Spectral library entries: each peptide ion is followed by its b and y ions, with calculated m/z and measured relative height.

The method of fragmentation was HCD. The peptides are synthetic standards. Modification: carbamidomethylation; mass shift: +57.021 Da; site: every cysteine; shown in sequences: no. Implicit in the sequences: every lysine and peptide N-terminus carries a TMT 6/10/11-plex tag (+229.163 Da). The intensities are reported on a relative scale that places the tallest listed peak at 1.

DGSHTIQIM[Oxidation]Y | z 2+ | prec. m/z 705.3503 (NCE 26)
{484.754, 1.00} [b7^2+]
{614.813, 0.77} [b9^2+]
{541.296, 0.59} [b8^2+]
{968.500, 0.46} [b7]
{840.441, 0.45} [b6]
{329.117, 0.34} [y2]
{1081.584, 0.26} [b8]
{727.357, 0.25} [b5]
{442.201, 0.20} [y3]
{626.310, 0.17} [b4]
{364.182, 0.15} [b5^2+]
{420.724, 0.12} [b6^2+]
{570.259, 0.10} [y4]
{683.343, 0.09} [y5]
{489.251, 0.04} [b3]
{182.081, 0.02} [y1]
{345.197, 0.02} [b1]
{921.450, 0.02} [y7]
{402.219, 0.01} [b2]
{784.391, 0.01} [y6]

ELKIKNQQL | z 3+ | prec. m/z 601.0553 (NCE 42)
{359.213, 1.00} [b1]
{472.297, 0.54} [b2]
{415.281, 0.47} [b3^2+]
{859.520, 0.24} [y5]
{471.823, 0.21} [b4^2+]
{829.555, 0.16} [b3]
{721.977, 0.14} [y8^2+]
{665.435, 0.13} [y7^2+]
{707.473, 0.13} [b6^2+]
{972.604, 0.13} [y6]
{132.102, 0.09} [y1]
{260.160, 0.07} [y2]
{650.452, 0.07} [b5^2+]
{771.503, 0.07} [b7^2+]
{942.639, 0.06} [b4]

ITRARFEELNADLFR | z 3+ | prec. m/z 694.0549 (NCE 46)
{175.119, 1.00} [y1]
{435.271, 0.62} [y3]
{343.254, 0.16} [b1]
{322.187, 0.13} [y2]
{730.415, 0.10} [b10^2+]
{621.336, 0.08} [y5]
{444.302, 0.07} [b2]
{735.378, 0.07} [y6]
{823.447, 0.07} [b12^2+]
{616.851, 0.06} [b8^2+]
{848.462, 0.06} [y7]
{300.705, 0.05} [b3^2+]
{671.440, 0.05} [b4]
{414.274, 0.04} [b5^2+]
{550.298, 0.04} [y4]
{552.330, 0.04} [b7^2+]
{1253.616, 0.04} [y10]